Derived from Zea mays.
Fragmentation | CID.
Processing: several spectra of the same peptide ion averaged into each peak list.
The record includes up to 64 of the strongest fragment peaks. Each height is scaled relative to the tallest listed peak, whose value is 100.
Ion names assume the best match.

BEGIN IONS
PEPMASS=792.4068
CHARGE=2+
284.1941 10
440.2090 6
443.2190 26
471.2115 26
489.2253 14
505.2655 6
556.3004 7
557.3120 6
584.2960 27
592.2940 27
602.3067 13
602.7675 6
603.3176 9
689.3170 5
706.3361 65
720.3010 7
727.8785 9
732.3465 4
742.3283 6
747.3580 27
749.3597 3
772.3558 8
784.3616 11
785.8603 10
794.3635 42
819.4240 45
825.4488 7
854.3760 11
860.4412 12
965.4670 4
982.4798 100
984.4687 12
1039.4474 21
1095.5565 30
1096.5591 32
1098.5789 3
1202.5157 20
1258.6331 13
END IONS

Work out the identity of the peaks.
505.2655 [y(5)], 592.2940 [y(6)], 706.3361 [y(7)], 819.4240 [y(8)], 982.4798 [y(9)], 1095.5565 [y(10)], 1258.6331 [y(11)], 727.8785 [y(13)^2], 489.2253 [b(4)], 602.3067 [b(5)], 689.3170 [y(7)-NH3], 965.4670 [y(9)-NH3], 471.2115 [b(4)-H2O], 584.2960 [b(5)-H2O], 747.3580 [b(6)-H2O], 860.4412 [b(7)-H2O], 440.2090 [internal-YIY], 603.3176 [b(5) 13C], 1096.5591 [y(10) 13C]

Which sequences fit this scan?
{"EPVYIYINSTGTAR": 0.99}

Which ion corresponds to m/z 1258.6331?
The signal at m/z 1258.6331 is annotated y(11): the last 11 residues (YIYINSTGTAR), charge 1+.

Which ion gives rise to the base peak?
The m/z 982.4798 peak is y(9), meaning the last 9 residues (YINSTGTAR), charge 1+.